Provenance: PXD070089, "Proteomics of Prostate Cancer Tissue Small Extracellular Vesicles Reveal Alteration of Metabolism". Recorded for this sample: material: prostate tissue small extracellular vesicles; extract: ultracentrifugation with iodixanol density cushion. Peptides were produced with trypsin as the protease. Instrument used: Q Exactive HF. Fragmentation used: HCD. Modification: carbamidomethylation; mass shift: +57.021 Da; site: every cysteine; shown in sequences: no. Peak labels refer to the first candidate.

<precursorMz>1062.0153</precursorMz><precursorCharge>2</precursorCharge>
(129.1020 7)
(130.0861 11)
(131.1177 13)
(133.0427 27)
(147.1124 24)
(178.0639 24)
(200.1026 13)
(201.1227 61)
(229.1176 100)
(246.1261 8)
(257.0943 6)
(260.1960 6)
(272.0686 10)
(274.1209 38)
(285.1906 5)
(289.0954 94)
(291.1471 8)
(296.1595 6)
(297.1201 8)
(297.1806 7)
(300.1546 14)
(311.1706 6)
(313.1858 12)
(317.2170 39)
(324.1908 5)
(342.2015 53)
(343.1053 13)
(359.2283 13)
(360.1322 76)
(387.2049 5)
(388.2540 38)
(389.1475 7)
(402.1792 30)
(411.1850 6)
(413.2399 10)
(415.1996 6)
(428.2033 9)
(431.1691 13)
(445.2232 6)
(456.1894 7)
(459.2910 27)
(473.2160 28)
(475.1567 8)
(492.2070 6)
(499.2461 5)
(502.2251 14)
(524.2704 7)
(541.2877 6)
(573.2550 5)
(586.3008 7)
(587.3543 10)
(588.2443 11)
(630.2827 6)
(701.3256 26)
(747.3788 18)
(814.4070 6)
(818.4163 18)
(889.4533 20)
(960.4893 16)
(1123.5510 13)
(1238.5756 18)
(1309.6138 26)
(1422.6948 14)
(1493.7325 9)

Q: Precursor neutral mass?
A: Mass (neutral) 2122.016 Da, computed as (m/z − 1.00728) × 2.

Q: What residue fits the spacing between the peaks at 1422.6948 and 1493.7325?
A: The gap comes to 71.0377. The residue that fits is alanine (A), residue mass 71.0371.

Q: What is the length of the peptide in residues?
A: 20 amino acid residues.

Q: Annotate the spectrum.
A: 229.1176 [b2]; 289.0954 [int. CQ]; 360.1322 [int. CQA]; 201.1227 [a2]; 342.2015 [b3]; 317.2170 [y3]; 388.2540 [y4]; 274.1209 [int. LC]; 402.1792 [int. LCQ]; 473.2160 [int. LCQA]; 459.2910 [y5]; 133.0427 [imm(C(cam))]; 701.3256 [b6]; 1309.6138 [y13]; 147.1124 [y1]; 889.4533 [y9]; 818.4163 [y8]; 1238.5756 [y12]; 747.3788 [y7]; 960.4893 [y10]; 1422.6948 [y14]; 300.1546 [int. LAD]; 1123.5510 [y11]; 200.1026 [int. QA]; 431.1691 [int. AACQ]; 313.1858 [int. QAL]; 130.0861 [y1-NH3]; 587.3543 [y6]; 1493.7325 [y15]; 246.1261 [int. LC-CO]; 129.1020 [y1-H2O]; 260.1960 [y2]; 630.2827 [b5]; 814.4070 [b7]; 387.2049 [int. ILC]; 324.1908 [b3-H2O]

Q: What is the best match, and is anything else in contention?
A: DILCQALADYAAACQAAGIK
ID confidence: very strong, 99%